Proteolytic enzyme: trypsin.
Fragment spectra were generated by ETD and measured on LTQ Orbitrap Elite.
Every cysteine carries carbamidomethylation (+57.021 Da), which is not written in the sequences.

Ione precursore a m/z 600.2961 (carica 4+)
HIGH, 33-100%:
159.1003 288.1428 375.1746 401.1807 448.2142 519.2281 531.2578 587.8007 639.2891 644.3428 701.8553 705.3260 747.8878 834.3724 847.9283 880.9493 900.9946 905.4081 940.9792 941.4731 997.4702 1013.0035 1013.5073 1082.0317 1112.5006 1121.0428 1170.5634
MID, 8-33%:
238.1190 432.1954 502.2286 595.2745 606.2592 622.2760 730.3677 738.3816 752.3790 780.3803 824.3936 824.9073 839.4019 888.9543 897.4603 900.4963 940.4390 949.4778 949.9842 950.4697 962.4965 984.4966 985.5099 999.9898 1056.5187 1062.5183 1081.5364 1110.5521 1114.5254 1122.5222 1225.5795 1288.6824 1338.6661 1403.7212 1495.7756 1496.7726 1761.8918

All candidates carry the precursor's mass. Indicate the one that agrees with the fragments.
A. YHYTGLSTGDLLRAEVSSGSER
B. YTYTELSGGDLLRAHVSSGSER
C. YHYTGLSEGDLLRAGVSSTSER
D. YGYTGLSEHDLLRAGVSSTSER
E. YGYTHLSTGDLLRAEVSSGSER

Candidate E.

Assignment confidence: firm, 99%
Assignments:
| m/z | ion |
|---|---|
| 159.1003 | z1+ |
| 238.1190 | c2+ |
| 288.1428 | z2+ |
| 375.1746 | z3+ |
| 401.1807 | c3+ |
| 432.1954 | z4+ |
| 448.2142 | y4+ |
| 502.2286 | c4+ |
| 519.2281 | z5+ |
| 531.2578 | z10++ |
| 587.8007 | z11++ |
| 606.2592 | z6+ |
| 622.2760 | y6+ |
| 639.2891 | c5+ |
| 644.3428 | z12++ |
| 701.8553 | z13++ |
| 705.3260 | z7+ |
| 730.3677 | z14++ |
| 747.8878 | c13++ |
| 752.3790 | c6+ |
| 834.3724 | z8+ |
| 839.4019 | c7+ |
| 847.9283 | c15++ |
| 880.9493 | z17++ |
| 897.4603 | c16++ |
| 905.4081 | z9+ |
| 940.9792 | c17++ |
| 941.4731 | c17++ M+1 |
| 949.4778 | z18++ |
| 949.9842 | z18++ M+1 |
| 984.4966 | c18++ |
| 997.4702 | c9+ |
| 1013.0035 | c19++ |
| 1013.5073 | c19++ M+1 |
| 1056.5187 | c20++ |
| 1062.5183 | z10+H+ |
| 1081.5364 | z20++ |
| 1082.0317 | z20++ M+1 |
| 1112.5006 | c10+ |
| 1121.0428 | c21++ |
| 1225.5795 | c11+ |
| 1288.6824 | z12+H+ |
| 1338.6661 | c12+ |
| 1761.8918 | z17+H+ |